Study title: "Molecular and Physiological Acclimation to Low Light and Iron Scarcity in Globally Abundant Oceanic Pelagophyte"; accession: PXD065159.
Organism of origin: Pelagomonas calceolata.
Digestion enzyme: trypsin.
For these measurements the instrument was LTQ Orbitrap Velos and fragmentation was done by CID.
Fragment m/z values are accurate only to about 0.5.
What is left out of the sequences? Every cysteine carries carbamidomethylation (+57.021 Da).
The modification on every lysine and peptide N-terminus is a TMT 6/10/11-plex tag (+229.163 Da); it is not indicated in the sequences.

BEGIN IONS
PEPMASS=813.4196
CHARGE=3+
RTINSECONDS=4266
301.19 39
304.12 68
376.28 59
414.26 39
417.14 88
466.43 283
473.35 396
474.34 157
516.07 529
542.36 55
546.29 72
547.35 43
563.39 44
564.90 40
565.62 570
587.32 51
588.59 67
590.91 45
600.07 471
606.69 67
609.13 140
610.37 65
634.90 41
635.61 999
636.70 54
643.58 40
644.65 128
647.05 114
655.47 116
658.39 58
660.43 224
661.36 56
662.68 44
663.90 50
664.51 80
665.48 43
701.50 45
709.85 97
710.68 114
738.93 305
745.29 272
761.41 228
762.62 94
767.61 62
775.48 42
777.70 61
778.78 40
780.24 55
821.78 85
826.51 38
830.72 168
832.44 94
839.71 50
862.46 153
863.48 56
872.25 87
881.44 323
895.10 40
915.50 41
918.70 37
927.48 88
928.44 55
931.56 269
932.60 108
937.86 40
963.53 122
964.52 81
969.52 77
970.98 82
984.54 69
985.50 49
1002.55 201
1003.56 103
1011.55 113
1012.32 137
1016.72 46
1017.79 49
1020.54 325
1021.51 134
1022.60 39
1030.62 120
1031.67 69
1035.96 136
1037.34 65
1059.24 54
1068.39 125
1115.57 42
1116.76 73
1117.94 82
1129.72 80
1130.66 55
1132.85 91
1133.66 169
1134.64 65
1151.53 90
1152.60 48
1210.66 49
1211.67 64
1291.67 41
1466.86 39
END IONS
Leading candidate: EGFTPAVVVSAMGTTTNELER - secure, 99%
Elemental formula: C102[13C]4H173N26[15N]O36S; Theoretical neutral mass: 2437.2362 Da; Error: +0.3 ppm; Protein's organism: Pelagomonas calceolata; Neutral mass: 2437.237 Da; Order not shown by the fragments: E1-G2, P5-A6
Fragment ions: 635.61 b11-H2O++ | 565.62 b9++ | 516.07 b8++ | 600.07 b10-H2O++ | 1020.54 y9 | 881.44 b16-H2O++ | 466.43 b7++ | 931.56 b7 | 761.41 y6 or b5 | 660.43 y5 | 1002.55 y9-H2O or b18-H2O++ | 830.72 b15-H2O++ or y16-H2O++ | 862.46 y7 | 609.13 b10++ | 1012.32 y19++ | 1021.51 y9 13C | 644.65 b11++ | 1068.39 b19++ | 963.53 y8 | 1030.62 b8 | 655.47 y12++ | 1011.55 b18++ | 932.60 b7 13C | 709.85 b12++ | 832.44 b6 | 1132.85 b20++ | 1151.53 y10 | 417.14 y3 | 964.52 y8 13C | 1129.72 b9 | 664.51 b4 | 546.29 y4 | 1031.67 b8 13C | 304.12 y2 | 661.36 y5 13C | 863.48 y7 13C | 1130.66 b9 13C | 1152.60 y10 13C | 563.39 b3 | 665.48 b4 13C | 1291.67 y12-H2O